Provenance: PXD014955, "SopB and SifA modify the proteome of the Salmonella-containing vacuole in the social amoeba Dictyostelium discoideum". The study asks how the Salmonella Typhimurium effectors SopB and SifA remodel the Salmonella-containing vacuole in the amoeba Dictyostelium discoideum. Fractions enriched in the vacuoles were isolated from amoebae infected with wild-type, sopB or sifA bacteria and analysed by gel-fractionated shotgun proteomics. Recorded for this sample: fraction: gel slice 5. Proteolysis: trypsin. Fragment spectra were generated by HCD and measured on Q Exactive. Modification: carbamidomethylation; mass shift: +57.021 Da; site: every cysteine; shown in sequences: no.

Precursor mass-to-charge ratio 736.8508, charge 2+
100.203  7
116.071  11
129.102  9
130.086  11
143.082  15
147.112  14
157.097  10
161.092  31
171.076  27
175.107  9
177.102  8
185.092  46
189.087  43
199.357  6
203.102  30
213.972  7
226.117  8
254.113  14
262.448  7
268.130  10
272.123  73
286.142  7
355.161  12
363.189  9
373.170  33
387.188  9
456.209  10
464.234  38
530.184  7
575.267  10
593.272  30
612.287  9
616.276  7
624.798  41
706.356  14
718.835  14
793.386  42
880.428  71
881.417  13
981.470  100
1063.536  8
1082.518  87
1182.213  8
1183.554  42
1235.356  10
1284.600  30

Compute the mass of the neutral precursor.
The neutral mass is 1471.687 Da, from (m/z − 1.00728) × 2.

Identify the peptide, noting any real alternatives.
STTTTTSSIETSQ[+0.9840]K, probability 0.98

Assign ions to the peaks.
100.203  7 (unknown)
116.071  11 (unknown)
129.102  9 (y1-H2O)
130.086  11 (y1-NH3)
143.082  15 (unknown)
147.112  14 (y1)
157.097  10 (unknown)
161.092  31 (a2)
171.076  27 (b2-H2O)
175.107  9 (int(TT-CO))
177.102  8 (unknown)
185.092  46 (int(TT-H2O))
189.087  43 (b2)
199.357  6 (unknown)
203.102  30 (int(TT))
213.972  7 (unknown)
226.117  8 (unknown)
254.113  14 (unknown)
262.448  7 (unknown)
268.130  10 (unknown)
272.123  73 (b3-H2O)
286.142  7 (unknown)
355.161  12 (unknown)
363.189  9 (y3)
373.170  33 (b4-H2O)
387.188  9 (unknown)
456.209  10 (unknown)
464.234  38 (y4)
530.184  7 (unknown)
575.267  10 (b6-H2O)
593.272  30 (b6)
612.287  9 (unknown)
616.276  7 (unknown)
624.798  41 (unknown)
706.356  14 (y6)
718.835  14 (unknown)
793.386  42 (y7)
880.428  71 (b9)
881.417  13 (unknown)
981.470  100 (y9)
1063.536  8 (unknown)
1082.518  87 (y10)
1182.213  8 (unknown)
1183.554  42 (y11)
1235.356  10 (unknown)
1284.600  30 (y12)

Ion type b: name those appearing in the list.
b2, b6 and b9.

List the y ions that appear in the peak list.
y1, y3, y4, y6, y7, y9, y10, y11 and y12.

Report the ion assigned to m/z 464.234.
m/z 464.234 is y4: the last 4 residues (TSQK), charge 1+.

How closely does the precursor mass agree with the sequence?
Since the calculated m/z is 736.8518, the error works out to -1.3 ppm.